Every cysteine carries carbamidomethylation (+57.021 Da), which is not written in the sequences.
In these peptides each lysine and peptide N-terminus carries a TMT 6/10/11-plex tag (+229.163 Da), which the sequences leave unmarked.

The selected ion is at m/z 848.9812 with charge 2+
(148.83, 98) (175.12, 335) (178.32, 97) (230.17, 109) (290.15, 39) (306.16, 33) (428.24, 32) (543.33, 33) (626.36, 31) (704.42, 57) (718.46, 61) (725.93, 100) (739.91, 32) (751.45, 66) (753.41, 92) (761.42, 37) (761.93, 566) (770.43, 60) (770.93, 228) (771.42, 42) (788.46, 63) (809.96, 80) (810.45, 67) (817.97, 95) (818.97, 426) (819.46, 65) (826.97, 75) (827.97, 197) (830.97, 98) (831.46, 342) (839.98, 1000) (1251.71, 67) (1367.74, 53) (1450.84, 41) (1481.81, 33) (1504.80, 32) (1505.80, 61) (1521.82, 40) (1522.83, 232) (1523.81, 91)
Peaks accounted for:
175.12 → y(1)
230.17 → tag ion
290.15 → y(2)
428.24 → y(3)-H2O
626.36 → b(7) 2+
704.42 → b(8) 2+
718.46 → b(2)
753.41 → b(9)-NH3 2+
761.93 → b(9) 2+
839.98 → prec-H2O 2+
1251.71 → b(7)
1505.80 → b(9)-NH3
1522.83 → b(9)
Best match: MKGTFVERDR
Match confidence: probable
Modifications: only the fixed ones
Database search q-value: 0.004
Protein: U1 small nuclear ribonucleoprotein A (SNRPA, P09012)
Order not fixed by the main ion series: M1-K2, G3-E7

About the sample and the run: Organism: Homo sapiens. The sample: material: cultured cells. The peptides result from digestion with trypsin. The mass spectrometer used was Orbitrap Fusion Lumos, with HCD as the fragmentation method.